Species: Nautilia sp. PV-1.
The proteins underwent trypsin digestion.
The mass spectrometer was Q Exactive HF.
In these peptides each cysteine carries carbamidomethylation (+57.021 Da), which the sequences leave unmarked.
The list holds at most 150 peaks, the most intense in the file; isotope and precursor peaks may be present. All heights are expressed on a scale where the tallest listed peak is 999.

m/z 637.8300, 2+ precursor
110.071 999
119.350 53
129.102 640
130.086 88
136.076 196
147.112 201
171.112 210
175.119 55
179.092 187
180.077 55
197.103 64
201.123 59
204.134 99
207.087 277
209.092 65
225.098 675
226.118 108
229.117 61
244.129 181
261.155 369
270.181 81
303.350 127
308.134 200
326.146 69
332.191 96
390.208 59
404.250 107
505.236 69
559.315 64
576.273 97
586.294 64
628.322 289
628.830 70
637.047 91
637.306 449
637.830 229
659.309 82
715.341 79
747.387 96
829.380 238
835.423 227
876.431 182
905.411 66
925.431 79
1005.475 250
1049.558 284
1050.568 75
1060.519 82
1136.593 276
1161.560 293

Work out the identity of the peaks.
y1+ at 147.112; y2+ at 204.134; y4+ at 404.250; y7+ at 747.387; y8+ at 876.431; y9+ at 1005.475; y11+ at 1161.560; b2+ at 171.112; b3+ at 270.181; y1-H2O+ at 129.102; y1-NH3+ at 130.086; prec++ at 637.830

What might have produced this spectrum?
IGVEEDDITVGK
P(correct): 0.99

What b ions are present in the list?
b2 and b3.

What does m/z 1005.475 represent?
m/z 1005.475 = y9+; the last 9 residues (EEDDITVGK), charge 1+.

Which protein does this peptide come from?
PfaP (NAMH_0290, B9L7V5, Nautilia profundicola), residues 171 to 182.

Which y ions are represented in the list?
y1, y2, y4, y7, y8, y9 and y11.